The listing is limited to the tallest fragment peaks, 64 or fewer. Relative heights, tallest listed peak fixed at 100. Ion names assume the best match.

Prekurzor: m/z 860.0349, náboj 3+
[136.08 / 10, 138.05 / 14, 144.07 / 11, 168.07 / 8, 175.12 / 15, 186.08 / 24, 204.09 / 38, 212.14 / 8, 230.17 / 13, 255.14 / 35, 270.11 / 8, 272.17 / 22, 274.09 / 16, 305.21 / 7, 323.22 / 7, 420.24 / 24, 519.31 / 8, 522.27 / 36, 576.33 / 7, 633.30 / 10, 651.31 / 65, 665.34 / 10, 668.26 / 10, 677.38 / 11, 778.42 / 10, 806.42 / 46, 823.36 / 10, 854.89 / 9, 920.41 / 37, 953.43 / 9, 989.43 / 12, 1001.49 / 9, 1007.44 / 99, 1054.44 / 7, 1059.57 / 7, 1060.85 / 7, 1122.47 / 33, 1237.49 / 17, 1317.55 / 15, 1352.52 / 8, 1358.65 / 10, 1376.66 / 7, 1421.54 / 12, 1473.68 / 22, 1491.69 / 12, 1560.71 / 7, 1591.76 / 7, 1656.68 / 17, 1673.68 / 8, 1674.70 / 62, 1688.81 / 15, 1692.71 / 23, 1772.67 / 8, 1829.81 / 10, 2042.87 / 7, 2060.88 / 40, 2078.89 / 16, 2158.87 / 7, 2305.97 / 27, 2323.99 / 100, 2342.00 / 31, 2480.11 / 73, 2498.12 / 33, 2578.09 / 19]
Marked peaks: [(175.12, "y1"), (272.17, "y2"), (522.27, "y4"), (651.31, "y5"), (823.36, "y7"), (920.41, "y8"), (1007.44, "y9"), (1122.47, "y10"), (1237.49, "y11"), (1352.52, "y12"), (1772.67, "y15"), (668.26, "y17+++"), (2158.87, "y19"), (420.24, "b1"), (519.31, "b2"), (576.33, "b3"), (677.38, "b4"), (806.42, "b5"), (1059.57, "b7"), (255.14, "y2-NH3"), (633.30, "y5-H2O"), (989.43, "y9-H2O"), (1421.54, "y13-H3PO4"), (1674.70, "y15-H3PO4"), (2060.88, "y19-H3PO4"), (1358.65, "b10-H3PO4"), (1473.68, "b11-H3PO4"), (1560.71, "b12-H3PO4"), (1829.81, "b15-H3PO4"), (778.42, "a5"), (2578.09, "p"), (270.11, "int PGD"), (136.08, "imm(Y)"), (305.21, "tag ion")]
Sequences that fit:
* [+304.2071]-DVGTEPRS[+79.9663]DDDSPGDESYPR - 0.99
PTMs: a TMTpro tag on the N-terminus and phosphorylation on S8
Formula: C96[13C]7H158N27[15N]2O46P
Monoisotopic mass: 2577.0829 Da
Mass error: -0.0 ppm
Backbone bonds with an ion: 16 of 19
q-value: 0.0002
Protein match: Lysosomal-trafficking regulator (Lyst, P97412)
Taxon: Mus musculus

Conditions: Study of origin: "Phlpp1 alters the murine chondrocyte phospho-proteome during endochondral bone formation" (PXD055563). Sample organism: Mus musculus. The sample: material: chondrocytes; extract: phosphopeptide enriched (Fe-NTA); fraction: 09. Proteolytic enzyme: trypsin. The data come from Orbitrap Fusion Lumos.